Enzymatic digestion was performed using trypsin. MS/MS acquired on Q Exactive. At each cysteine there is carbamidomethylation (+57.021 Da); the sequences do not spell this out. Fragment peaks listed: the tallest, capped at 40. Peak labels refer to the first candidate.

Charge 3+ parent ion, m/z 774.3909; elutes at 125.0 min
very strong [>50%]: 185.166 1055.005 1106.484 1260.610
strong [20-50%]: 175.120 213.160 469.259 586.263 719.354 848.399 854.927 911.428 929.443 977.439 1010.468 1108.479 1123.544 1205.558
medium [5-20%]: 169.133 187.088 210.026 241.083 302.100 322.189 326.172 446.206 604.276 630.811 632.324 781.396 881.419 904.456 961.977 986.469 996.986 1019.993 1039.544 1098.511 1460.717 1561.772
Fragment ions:
| m/z | ion |
|---|---|
| 175.120 | y1 |
| 881.419 | y7 |
| 1010.468 | y8 |
| 1123.544 | y9 |
| 1260.610 | y10 |
| 630.811 | y10++ |
| 1460.717 | y12 |
| 1561.772 | y13 |
| 781.396 | y13++ |
| 854.927 | y14++ |
| 904.456 | y15++ |
| 961.977 | y16++ |
| 1055.005 | y18++ |
| 213.160 | b2 |
| 185.166 | a2 |
| 302.100 | internal-ADD |
Peptide matches:
1. IVADDVFTSIHIEEFEVMAR (confidence 0.99)
Share of listed intensity explained: 49% | Bond coverage: 11 of 19 | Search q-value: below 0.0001
Looks chimeric with: YGPQGTPVEWVEEESYFFR [z=3] - y2 322.189, b4 446.206, y3 469.259, b6 604.276, y4 632.324, y5 719.354, y6 848.399, b9 929.443, y7 977.439, y8 1106.484, y9 1205.558